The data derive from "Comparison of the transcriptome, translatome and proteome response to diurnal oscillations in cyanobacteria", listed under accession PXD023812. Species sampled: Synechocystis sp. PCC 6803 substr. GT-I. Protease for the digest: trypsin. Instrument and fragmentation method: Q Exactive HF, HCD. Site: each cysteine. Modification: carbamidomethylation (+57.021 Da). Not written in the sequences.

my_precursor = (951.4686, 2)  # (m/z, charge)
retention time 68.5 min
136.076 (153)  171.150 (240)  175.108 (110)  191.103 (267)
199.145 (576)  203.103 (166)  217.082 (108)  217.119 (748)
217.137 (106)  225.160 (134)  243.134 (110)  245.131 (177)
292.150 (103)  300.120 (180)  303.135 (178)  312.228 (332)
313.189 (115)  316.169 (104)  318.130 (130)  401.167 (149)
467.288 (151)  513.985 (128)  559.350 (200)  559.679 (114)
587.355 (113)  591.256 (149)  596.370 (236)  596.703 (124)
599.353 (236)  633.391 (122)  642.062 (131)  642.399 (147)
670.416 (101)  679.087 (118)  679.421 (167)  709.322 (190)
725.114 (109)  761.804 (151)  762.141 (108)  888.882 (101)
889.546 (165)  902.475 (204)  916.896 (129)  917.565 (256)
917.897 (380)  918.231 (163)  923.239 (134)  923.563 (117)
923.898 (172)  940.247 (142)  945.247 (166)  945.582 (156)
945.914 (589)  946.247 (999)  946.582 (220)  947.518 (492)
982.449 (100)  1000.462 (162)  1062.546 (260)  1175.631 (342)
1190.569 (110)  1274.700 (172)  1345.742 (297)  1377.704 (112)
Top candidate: VVIFGAGSGNPFFTTDTTA
Confidence in the match: good
Mods: none; Formula: C87H128N20O28; Monoisotopic mass: 1900.9207 Da; Cleavages seen: 6 of 18; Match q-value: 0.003; Protein: Uridylate kinase (pyrH, P74457); Observed mass: 1900.923 Da; Order taken from the database: F4-A6, G7-N10, P11-D16, T18-A19
Explained peaks: 171.15 [a2], 191.10 [y2], 199.15 [b2], 292.15 [y3], 312.23 [b3], 587.36 [b6], 591.26 [y6-H2O], 902.48 [b10], 982.45 [y9-H2O], 1000.46 [y9]